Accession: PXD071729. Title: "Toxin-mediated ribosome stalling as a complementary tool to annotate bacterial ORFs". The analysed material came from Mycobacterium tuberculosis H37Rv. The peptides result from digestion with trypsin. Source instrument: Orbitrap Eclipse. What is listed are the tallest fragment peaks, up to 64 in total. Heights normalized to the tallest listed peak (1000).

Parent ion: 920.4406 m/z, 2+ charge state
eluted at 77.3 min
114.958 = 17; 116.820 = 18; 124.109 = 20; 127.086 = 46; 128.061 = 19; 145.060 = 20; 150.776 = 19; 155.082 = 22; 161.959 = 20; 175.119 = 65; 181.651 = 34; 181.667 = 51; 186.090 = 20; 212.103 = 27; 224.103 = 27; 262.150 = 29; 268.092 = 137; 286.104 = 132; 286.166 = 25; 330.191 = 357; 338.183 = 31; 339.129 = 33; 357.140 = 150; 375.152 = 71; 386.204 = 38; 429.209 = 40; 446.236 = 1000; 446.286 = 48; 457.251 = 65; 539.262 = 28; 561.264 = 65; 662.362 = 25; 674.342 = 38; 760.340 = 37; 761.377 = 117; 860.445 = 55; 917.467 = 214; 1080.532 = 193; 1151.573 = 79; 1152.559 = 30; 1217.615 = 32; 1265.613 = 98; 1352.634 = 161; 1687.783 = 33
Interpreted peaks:
175.119  y1
262.150  y2
446.236  y4
561.264  y5
674.342  y6
761.377  y7
860.445  y8
917.467  y9
1080.532  y10
1151.573  y11
1265.613  y12
1352.634  y13
375.152  b4
760.340  b8
429.209  y4-17
286.104  b3-18
357.140  b4-18
386.204  int ALSN
Leading candidate: DSTALSNAYGVSLDPSSR
Est. probability: 99%
Mods: none | Formula: C76H122N22O31 | Theoretical neutral mass: 1838.8646 Da | Precursor mass error: +1.1 ppm | Matched intensity: 68% | Backbone bonds with an ion: 13 of 17 | Protein: Putative cytochrome P450 123 (cyp123, P9WPP5) | Organism: Mycobacterium tuberculosis | Measured neutral mass: 1838.867 Da